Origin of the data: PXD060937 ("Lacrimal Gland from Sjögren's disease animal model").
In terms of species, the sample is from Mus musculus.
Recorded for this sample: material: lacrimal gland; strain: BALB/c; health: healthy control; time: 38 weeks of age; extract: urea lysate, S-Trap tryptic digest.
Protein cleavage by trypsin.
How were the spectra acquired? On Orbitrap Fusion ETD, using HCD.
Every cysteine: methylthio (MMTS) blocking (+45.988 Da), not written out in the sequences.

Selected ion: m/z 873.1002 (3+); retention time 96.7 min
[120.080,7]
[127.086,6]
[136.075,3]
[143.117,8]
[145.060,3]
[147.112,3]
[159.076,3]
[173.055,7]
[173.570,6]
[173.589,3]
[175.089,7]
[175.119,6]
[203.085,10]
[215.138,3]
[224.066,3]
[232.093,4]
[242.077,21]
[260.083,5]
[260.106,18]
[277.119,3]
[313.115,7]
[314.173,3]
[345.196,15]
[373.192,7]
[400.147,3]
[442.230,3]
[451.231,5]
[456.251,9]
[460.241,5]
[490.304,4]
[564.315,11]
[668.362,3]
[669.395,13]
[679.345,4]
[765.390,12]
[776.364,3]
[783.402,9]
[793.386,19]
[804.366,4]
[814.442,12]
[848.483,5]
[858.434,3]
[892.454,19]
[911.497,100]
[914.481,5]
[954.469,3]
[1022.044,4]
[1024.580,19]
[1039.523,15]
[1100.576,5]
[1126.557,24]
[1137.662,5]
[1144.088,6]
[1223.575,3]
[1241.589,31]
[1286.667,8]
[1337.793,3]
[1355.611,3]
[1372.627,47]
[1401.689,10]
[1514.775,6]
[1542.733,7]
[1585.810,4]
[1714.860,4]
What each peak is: y1 (147.11), y4 (460.24), y7 (814.44), y8 (911.50), y8++ (456.25), y9 (1024.58), y10 (1137.66), y11 (1286.67), y12 (1401.69), y13 (1514.78), y14 (1585.81), y15 (1714.86), y16++ (914.48), y20++ (1100.58), y21++ (1144.09), b2 (173.06), y4-H2O (442.23), b3-H2O (242.08), b4-H2O (313.12), b5-H2O (400.15), a2 (145.06), a3 (232.09), internal SA (159.08), internal TL (215.14), internal LEA (314.17)
Candidate: DGSASGTTLLEALDCILPPTRPTDK, 0.99
Monoisotopic mass: 2616.2775 Da
Mass error: +0.5 ppm
Explained intensity: 42%
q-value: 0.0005
Protein match: Elongation factor 1-alpha 1 (Eef1a1, P10126)
Protein positions: 220-244
Measured neutral mass: 2616.279 Da
Order taken from the database: D1-G2, S3-A4, G6-L9, P19-R21, P22-D24